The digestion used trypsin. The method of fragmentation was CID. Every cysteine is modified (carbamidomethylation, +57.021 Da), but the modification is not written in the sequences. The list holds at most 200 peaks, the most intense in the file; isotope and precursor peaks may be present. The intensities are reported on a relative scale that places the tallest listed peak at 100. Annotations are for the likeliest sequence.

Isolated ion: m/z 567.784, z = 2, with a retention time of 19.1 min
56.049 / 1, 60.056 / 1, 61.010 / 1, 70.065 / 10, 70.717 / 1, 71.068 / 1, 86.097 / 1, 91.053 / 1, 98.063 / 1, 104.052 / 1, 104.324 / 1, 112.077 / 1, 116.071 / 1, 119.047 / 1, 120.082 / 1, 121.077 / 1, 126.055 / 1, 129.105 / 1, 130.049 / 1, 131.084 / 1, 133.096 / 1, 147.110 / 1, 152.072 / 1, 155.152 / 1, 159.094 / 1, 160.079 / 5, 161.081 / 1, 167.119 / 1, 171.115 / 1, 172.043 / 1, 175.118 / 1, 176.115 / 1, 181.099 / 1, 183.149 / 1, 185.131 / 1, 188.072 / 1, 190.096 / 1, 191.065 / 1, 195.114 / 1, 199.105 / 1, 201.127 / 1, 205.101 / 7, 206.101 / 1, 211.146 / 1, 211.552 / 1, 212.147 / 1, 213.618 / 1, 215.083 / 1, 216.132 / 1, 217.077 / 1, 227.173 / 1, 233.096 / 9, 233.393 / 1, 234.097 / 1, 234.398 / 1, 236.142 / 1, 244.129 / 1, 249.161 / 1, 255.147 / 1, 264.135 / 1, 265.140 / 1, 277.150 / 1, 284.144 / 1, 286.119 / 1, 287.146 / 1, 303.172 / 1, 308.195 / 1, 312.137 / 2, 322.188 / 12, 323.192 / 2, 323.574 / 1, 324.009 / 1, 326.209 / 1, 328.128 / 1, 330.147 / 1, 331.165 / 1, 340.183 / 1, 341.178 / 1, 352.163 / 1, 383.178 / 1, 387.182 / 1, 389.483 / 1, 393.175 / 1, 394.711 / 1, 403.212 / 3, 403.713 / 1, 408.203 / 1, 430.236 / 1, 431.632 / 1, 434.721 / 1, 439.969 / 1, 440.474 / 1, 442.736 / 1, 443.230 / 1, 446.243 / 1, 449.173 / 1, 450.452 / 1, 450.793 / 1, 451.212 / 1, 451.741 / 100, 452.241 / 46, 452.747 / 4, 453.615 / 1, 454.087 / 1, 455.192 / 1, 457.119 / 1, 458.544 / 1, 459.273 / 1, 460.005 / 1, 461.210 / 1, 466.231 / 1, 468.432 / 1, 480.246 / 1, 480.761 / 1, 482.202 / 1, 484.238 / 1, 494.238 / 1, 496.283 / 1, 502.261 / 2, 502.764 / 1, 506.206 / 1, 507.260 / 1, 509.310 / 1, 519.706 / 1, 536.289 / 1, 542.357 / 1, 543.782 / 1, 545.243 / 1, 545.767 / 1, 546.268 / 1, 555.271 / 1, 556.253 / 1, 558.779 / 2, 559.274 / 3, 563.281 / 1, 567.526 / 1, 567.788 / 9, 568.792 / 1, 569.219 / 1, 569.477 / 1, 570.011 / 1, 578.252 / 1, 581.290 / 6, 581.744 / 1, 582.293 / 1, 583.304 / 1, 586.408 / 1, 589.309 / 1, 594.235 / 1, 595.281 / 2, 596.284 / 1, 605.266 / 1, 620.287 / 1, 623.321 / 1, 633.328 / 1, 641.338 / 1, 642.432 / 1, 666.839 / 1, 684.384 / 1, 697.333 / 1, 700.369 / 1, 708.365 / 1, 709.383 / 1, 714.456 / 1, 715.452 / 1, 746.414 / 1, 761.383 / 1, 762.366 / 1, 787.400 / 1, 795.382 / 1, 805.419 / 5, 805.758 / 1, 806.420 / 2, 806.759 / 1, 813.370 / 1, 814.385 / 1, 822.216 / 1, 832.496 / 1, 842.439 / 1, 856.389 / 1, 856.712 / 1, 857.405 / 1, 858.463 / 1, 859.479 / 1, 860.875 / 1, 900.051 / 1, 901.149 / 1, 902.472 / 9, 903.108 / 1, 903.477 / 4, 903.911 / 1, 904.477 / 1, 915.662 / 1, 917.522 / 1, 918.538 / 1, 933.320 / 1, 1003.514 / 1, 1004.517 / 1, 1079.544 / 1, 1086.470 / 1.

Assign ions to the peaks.
m/z 70.065: imm. P
m/z 71.068: imm. P 13C
m/z 86.097: imm. L/I
m/z 104.052: imm. M
m/z 120.082: imm. F
m/z 167.119: internal PP-CO
m/z 175.118: y1+
m/z 195.114: internal PP
m/z 205.101: a2+
m/z 215.083: b2-H2O+
m/z 233.096: b2+
m/z 234.097: b2+ 13C
m/z 308.195: internal PPL
m/z 312.137: b3-H2O+
m/z 322.188: y2+
m/z 323.192: y2+ 13C
m/z 330.147: b3+
m/z 403.212: y7++
m/z 403.713: y7++ 13C
m/z 442.736: y8-H2O++
m/z 443.230: y8-NH3++
m/z 451.741: y8++
m/z 452.241: y8++ 13C
m/z 452.747: y8++ 13C2
m/z 484.238: internal PLTGD
m/z 494.238: y4+
m/z 502.261: y9++
m/z 502.764: y9++ 13C
m/z 558.779: parent-H2O++
m/z 559.274: parent-NH3++
m/z 567.788: parent++
m/z 578.252: y5-NH3+
m/z 581.290: internal PPLTGD
m/z 582.293: internal PPLTGD 13C
m/z 595.281: y5+
m/z 596.284: y5+ 13C
m/z 623.321: b6-H2O+
m/z 641.338: b6+
m/z 708.365: y6+
m/z 787.400: y7-H2O+
m/z 795.382: b8-H2O+
m/z 805.419: y7+
m/z 806.420: y7+ 13C
m/z 813.370: b8+
m/z 902.472: y8+
m/z 903.477: y8+ 13C
m/z 904.477: y8+ 13C2
m/z 1003.514: y9+
m/z 1004.517: y9+ 13C

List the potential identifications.
MTPPLTGDFR
Confidence: 99%
Other contenders: none found

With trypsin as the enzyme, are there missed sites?
The peptide contains none.